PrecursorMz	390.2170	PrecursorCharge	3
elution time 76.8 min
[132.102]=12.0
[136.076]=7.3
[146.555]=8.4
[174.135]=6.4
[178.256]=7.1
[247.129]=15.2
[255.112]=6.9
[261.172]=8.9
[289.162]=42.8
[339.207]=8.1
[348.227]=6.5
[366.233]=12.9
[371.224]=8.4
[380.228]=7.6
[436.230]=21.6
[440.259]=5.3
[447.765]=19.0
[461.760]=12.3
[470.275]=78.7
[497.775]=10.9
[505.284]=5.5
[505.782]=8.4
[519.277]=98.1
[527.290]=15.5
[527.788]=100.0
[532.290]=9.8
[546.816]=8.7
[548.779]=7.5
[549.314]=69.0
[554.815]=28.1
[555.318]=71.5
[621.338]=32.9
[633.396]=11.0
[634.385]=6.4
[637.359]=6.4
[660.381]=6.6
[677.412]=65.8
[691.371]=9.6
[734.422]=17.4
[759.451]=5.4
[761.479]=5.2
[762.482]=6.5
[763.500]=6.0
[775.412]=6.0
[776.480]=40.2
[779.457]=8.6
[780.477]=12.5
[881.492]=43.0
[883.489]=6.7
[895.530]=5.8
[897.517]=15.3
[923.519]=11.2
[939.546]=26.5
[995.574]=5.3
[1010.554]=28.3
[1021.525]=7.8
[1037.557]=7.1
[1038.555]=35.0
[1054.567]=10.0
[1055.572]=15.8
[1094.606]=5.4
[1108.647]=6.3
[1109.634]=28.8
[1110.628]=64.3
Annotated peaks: 132.10 y(1); 136.08 imm. Y; 247.13 y(2); 255.11 b(2)-NH3; 289.16 c(2); 339.21 c(5)²⁺; 371.22 b(6)-H2O²⁺; 380.23 b(6)²⁺; 436.23 c(3); 461.76 b(7)²⁺; 470.28 c(7)²⁺; 519.28 b(8)²⁺; 527.79 c(8)²⁺; 532.29 b(4); 549.31 c(4); 621.34 z(5); 637.36 y(5); 660.38 b(5); 677.41 c(5); 734.42 z(6); 759.45 b(6); 776.48 c(6); 881.49 z(7); 897.52 y(7); 939.55 c(7); 1054.57 c(8)
Rank 1: DRFLKVYDL
P(correct): 0.99
Other possibilities: none in contention
PTMs: none
Formula: C55H85N13O15
Mass error: +0.3 ppm
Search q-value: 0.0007

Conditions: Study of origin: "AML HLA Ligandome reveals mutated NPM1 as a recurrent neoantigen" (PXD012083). Sample organism: Homo sapiens. Recorded for this sample: clinical group: acute myeloid leukemia; extract: HLA-bound peptides (immunoprecipitation). The workflow contained no protease digestion step. For these spectra the fragmentation method was EThcD.